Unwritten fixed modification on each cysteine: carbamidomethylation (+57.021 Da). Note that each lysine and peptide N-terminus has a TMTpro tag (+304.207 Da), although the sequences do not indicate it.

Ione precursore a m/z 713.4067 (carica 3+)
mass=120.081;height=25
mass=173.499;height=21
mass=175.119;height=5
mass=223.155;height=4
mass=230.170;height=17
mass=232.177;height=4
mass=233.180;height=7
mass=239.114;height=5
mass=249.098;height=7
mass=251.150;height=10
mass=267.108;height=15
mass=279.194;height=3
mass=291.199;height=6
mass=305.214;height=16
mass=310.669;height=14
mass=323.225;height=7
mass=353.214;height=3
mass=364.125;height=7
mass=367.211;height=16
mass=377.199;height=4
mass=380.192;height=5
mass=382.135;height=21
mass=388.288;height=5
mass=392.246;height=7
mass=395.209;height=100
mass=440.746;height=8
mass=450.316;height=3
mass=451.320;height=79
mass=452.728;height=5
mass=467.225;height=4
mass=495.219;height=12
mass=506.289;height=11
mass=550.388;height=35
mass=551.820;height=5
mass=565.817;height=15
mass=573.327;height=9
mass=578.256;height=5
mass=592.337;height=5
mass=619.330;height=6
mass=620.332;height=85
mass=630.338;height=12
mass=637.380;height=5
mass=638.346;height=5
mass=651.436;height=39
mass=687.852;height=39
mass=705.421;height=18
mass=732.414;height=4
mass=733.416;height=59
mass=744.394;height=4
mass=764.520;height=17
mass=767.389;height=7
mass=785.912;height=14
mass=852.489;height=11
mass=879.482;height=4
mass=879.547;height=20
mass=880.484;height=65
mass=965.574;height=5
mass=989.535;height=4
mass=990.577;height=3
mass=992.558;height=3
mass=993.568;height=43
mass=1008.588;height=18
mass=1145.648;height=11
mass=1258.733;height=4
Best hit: SNNIFLHEDLTVK
Estimated confidence: 99%
Competing matches: none in contention
Modified residues: only the fixed ones; Formula: C84[13C]14H158N20[15N]4O28; Monoisotopic mass: 2137.2028 Da; Precursor mass error: -2.1 ppm; Share of listed intensity explained: 73%; Bond coverage: 12 of 12; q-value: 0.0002; Order not shown by the fragments: none
What each peak is:
ion	m/z
b3	620.332
y1	451.320
b5	880.484
b4	733.416
b6	993.568
b9²⁺	687.852
y3	651.436
y2	550.388
Imm-F	120.081
int. HED	382.135
y5	879.547
y6	1008.588
a4	705.421
y4	764.520
intact tag	305.214
int. HE	267.108
b7²⁺	565.817
b11-H2O²⁺	785.912
b8²⁺	630.338
int. LHED	495.219
y7	1145.648
a5	852.489
b2	506.289
int. LH	251.150
y7²⁺	573.327
b1	392.246
int. HED-H2O	364.125
int. HE-H2O	249.098
int. HE-CO	239.114
int. LHE	380.192
a6	965.574
a3	592.337
int. LH-CO	223.155
b10²⁺	744.394
y8	1258.733
y6-H2O	990.577

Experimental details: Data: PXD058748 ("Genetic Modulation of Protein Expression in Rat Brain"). Origin (species): Rattus norvegicus. Recorded for this sample: material: whole brain. The digestion used trypsin. Mass spectrometer Orbitrap Fusion, fragmentation HCD.